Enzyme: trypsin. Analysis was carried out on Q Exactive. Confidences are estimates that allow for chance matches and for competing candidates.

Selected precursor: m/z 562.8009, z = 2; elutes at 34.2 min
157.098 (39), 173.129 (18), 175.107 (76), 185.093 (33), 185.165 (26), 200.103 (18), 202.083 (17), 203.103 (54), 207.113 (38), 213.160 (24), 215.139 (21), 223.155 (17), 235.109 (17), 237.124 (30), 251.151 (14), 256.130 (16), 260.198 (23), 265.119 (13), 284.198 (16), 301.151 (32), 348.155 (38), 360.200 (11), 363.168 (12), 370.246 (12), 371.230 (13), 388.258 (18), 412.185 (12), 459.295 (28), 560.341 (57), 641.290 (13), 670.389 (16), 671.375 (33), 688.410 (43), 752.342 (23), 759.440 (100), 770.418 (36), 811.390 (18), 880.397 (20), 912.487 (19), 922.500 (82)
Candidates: {"TTYAQTAQIK": "high, 99%"}
Chemical formula: C49H81N13O17 | Calculated monoisotopic mass: 1123.5873 Da | Measured neutral mass: 1123.587 Da
Explained peaks:
175.107  a2
185.093  b2-H2O
200.103  AQ internal
203.103  b2
207.113  YA-CO internal
235.109  YA internal
237.124  TY-CO internal
260.198  y2
265.119  TY internal
301.151  AQT internal
348.155  b3-H2O
363.168  YAQ internal
370.246  y3-H2O
371.230  y3-NH3
388.258  y3
459.295  y4
560.341  y5
670.389  y6-H2O
671.375  y6-NH3
688.410  y6
759.440  y7
922.500  y8